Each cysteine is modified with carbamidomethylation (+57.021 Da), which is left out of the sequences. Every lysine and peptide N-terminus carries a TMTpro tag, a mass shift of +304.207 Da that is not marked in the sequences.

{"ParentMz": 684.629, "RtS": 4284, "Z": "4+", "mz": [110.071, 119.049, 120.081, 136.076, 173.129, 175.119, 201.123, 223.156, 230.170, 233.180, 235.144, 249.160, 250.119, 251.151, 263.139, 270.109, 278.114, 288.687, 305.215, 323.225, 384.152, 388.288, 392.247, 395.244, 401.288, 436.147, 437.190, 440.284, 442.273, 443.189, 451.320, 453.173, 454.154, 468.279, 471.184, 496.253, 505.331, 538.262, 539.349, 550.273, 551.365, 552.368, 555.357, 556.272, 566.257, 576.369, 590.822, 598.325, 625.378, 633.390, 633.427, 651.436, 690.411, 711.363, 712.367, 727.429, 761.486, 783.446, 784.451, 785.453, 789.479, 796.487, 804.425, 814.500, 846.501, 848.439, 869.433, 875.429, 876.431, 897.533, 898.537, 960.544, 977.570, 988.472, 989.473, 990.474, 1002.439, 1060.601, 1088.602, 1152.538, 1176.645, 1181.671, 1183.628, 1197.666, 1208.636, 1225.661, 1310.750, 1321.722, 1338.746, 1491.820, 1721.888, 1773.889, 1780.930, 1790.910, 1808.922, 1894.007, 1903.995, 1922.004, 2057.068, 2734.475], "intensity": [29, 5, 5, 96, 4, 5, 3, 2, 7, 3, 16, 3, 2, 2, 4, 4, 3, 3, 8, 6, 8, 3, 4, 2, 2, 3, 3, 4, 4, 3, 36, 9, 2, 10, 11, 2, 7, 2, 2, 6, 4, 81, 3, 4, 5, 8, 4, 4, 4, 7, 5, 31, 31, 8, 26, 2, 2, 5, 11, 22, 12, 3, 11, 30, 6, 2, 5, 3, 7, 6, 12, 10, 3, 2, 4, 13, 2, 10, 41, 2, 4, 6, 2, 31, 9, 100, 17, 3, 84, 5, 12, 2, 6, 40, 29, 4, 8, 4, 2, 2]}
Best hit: SIAGGVGNQHIPGDNSIYVTK - almost certain
Calculated mass: 2734.4899 Da
Share of listed intensity explained: 76%
Bonds covered: 18 of 20
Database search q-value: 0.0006
Neutral mass: 2734.487 Da
Peptide ends: one end was not made by the enzyme
Residues the ladder does not order: P12-D14
Assigned peaks: 451.320 -> y(1) | 552.368 -> y(2) | 651.436 -> y(3) | 814.500 -> y(4) | 392.247 -> b(1) | 505.331 -> b(2) | 576.369 -> b(3) | 633.390 -> b(4) | 690.411 -> b(5) | 789.479 -> b(6) | 846.501 -> b(7) | 960.544 -> b(8) | 1088.602 -> b(9) | 1225.661 -> b(10) | 1338.746 -> b(11) | 804.425 -> b(14) 2+ | 1721.888 -> b(15) | 1808.922 -> b(16) | 1922.004 -> b(17) | 633.427 -> y(3)-H2O | 796.487 -> y(4)-H2O | 1208.636 -> b(10)-NH3 | 1321.722 -> b(11)-NH3 | 1790.910 -> b(16)-H2O | 1903.995 -> b(17)-H2O | 761.486 -> a(6) | 1060.601 -> a(9) | 1197.666 -> a(10) | 1310.750 -> a(11) | 1780.930 -> a(16) | 1894.007 -> a(17) | 173.129 -> SI-CO internal | 201.123 -> SI internal | 223.156 -> HI-CO internal | 235.144 -> YV-CO internal | 251.151 -> HI internal | 263.139 -> YV internal | 270.109 -> PGD internal | 384.152 -> PGDN internal | 437.190 -> GNQH internal | 471.184 -> PGDNS internal | 110.071 -> immonium H | 136.076 -> immonium Y | 305.215 -> whole tag

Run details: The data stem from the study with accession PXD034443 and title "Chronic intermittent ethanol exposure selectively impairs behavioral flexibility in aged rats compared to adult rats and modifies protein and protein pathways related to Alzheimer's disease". The specimen is from Rattus norvegicus. Sample conditions: material: hippocampus; time: young adult (8 weeks old at start); tmt mix: ethanol gavage and water gavage rats; fraction: 5. The protein sample was treated with trypsin for digestion. Recorded on Q Exactive HF.